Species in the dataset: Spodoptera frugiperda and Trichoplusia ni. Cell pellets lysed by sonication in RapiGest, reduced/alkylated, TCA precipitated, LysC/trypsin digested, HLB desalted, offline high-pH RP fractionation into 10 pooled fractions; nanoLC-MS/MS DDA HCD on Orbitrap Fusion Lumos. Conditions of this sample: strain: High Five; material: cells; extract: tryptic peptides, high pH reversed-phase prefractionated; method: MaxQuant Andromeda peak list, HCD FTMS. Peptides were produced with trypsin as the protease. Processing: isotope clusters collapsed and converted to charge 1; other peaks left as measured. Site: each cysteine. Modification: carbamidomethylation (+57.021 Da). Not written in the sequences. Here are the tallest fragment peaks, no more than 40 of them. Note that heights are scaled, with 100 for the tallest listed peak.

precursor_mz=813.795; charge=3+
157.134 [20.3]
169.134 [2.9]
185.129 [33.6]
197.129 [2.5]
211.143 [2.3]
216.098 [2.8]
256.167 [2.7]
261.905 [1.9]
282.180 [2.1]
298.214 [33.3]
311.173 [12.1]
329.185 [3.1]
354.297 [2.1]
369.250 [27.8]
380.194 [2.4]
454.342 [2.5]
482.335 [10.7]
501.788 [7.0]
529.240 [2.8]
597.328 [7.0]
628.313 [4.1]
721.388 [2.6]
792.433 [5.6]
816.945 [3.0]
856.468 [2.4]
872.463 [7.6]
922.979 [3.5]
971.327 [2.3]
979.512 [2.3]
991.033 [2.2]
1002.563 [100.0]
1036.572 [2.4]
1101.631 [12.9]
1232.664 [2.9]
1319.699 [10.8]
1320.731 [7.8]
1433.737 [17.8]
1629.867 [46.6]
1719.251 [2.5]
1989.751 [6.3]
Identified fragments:
721.388  y6
792.433  y7 +A
1002.563  y9 +PI
501.788  y9^2
1101.631  y10 +V
1232.664  y11 +M
1319.699  y12 +S
1433.737  y13 +N
1629.867  y15 +PV
872.463  y16^2 +N
922.979  y17^2 +T
979.512  y18^2 +I
185.129  b2 +AI
298.214  b3 +I
369.250  b4 +A
482.335  b5 +I
1320.731  b13-H2O
157.134  a2
169.134  internal-PV-CO
197.129  internal-PV
211.143  internal-PI
216.098  internal-TN
282.180  internal-PIA
311.173  internal-NPV
529.240  internal-PVNSM
628.313  internal-PVNSMV
Matches: {"AIIAIITNPVNSMVPIASEVMKK": "99%"}
Mods: none; Molecular formula: C109H191N27O31S2; Calculated mass: 2438.3641 Da; Intensity explained: 90%; Cleavages seen: 14 of 22; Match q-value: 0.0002; Protein: Malate dehydrogenase (LOC113495992, A0A7E5VRR1); Protein's organism: Trichoplusia ni; Observed mass: 2438.363 Da; Stretches of unproven order: A1-I2, P9-V10, P15-I16, S18-K23